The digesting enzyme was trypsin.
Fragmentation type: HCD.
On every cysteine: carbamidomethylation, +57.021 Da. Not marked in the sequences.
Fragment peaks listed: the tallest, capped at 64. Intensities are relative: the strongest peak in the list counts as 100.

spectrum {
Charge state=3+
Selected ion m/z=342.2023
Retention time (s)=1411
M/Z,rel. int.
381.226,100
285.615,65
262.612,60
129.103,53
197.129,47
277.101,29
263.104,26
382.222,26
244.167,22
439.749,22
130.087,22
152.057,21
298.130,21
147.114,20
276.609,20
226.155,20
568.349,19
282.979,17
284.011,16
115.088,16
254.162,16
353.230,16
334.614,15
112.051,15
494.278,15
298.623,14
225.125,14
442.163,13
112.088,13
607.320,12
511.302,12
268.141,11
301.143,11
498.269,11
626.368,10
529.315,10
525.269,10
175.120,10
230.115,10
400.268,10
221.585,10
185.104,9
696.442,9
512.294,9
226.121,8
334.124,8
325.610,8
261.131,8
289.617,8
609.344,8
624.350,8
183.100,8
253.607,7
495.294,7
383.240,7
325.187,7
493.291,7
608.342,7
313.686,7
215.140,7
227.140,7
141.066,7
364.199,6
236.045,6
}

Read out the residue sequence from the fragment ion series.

Given a precursor m/z of 342.2023 and a charge of 3+, the neutral mass equals 1023.585 Da.

y ions read from the C-terminal end; the starting point is water plus a proton (19.018):
y1 147.114: +128.096 = K
y2 244.167: +97.053 = P
y3 400.268: +156.101 = R
y4 529.315: +129.047 = a mass that would fit E
y5 626.368: +97.053 = P
How far from the last y ion to MH+? 398.22 = an unresolved gap

What the steps support is [398.22 Da]P[129.047 Da]RPK; they leave the rest open.

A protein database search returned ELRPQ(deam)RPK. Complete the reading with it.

398.22: ELR, 398.228 by calculation
129.047: Q(deam), 129.043 by calculation
Whole peptide: calculated 1023.583 Da, measured 1023.585.

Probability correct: 99%
Assigned peaks: y1 +K = 147.114, y2 +P = 244.167, y3 +R = 400.268, y4 +Q(deam) = 529.315, y5 +P = 626.368, y5++ = 313.686, b7++ = 439.749, y1-H2O = 129.103, y1-NH3 = 130.087, y2-H2O = 226.155, y2-NH3 = 227.140, y3-NH3 = 383.240, y4-H2O = 511.302, y5-NH3 = 609.344, b2-H2O = 225.125, b3-H2O = 381.226, b5-H2O = 607.320, b6-H2O++ = 382.222, a2 = 215.140, imm(R-NH3) = 112.088